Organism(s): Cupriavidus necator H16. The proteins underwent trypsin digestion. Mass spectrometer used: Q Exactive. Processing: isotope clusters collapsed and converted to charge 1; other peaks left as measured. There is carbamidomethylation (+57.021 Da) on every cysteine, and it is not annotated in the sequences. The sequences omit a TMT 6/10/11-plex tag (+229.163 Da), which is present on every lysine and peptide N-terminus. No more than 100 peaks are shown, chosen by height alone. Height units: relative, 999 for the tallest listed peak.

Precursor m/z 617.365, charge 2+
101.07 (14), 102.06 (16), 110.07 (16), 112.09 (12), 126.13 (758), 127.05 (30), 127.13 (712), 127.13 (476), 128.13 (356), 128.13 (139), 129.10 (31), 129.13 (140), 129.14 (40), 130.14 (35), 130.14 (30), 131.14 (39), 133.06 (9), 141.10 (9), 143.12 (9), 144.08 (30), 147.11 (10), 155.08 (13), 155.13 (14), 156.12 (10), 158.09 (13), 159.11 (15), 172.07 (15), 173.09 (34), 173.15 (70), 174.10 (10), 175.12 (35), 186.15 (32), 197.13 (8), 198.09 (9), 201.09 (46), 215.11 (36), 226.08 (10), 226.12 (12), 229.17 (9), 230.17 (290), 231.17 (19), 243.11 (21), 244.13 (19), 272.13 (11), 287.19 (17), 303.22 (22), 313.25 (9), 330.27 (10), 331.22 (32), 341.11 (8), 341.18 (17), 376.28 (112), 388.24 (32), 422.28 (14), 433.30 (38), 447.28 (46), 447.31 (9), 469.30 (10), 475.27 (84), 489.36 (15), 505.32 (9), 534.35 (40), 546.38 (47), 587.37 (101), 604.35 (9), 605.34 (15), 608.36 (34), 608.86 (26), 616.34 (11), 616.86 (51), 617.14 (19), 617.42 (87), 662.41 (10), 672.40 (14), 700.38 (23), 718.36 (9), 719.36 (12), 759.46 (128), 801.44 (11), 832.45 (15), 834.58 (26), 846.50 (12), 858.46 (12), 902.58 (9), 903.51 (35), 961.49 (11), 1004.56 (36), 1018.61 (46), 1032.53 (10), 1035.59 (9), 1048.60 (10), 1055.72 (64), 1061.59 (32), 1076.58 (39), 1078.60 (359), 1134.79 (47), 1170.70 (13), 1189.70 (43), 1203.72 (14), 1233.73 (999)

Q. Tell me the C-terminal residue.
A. Lysine, written K.

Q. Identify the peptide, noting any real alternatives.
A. TGSPQTGK
ID confidence: 99%

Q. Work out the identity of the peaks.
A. 101.07 (imm(Q)), 126.13 (reporter ion), 127.13 (reporter ion), 127.13 (reporter ion), 128.13 (reporter ion), 128.13 (reporter ion), 129.13 (reporter ion), 129.14 (reporter ion), 130.14 (reporter ion), 130.14 (reporter ion), 131.14 (reporter ion), 230.17 (cleaved tag), 231.17 (cleaved tag isotope), 303.22 (a_1+), 331.22 (b_1+), 376.28 (y_1+), 388.24 (b_2+), 433.30 (y_2+), 447.28 (a_3+), 475.27 (b_3+), 534.35 (y_3+), 608.36 (prec-H2O++), 662.41 (y_4+), 700.38 (b_5+), 759.46 (y_5+), 801.44 (b_6+), 846.50 (y_6+), 858.46 (b_7+), 903.51 (y_7+), 1233.73 (prec+)

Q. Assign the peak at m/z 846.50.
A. The annotation at m/z 846.50 is y_6+, which stands for the last 6 residues (SPQTGK), charge 1+.

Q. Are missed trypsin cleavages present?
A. Zero.

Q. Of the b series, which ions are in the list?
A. b1, b2, b3, b5, b6 and b7.

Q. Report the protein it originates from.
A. Aldehyde dehydrogenase family protein (H16_A0745, Q0KDM8), residues 224 to 231.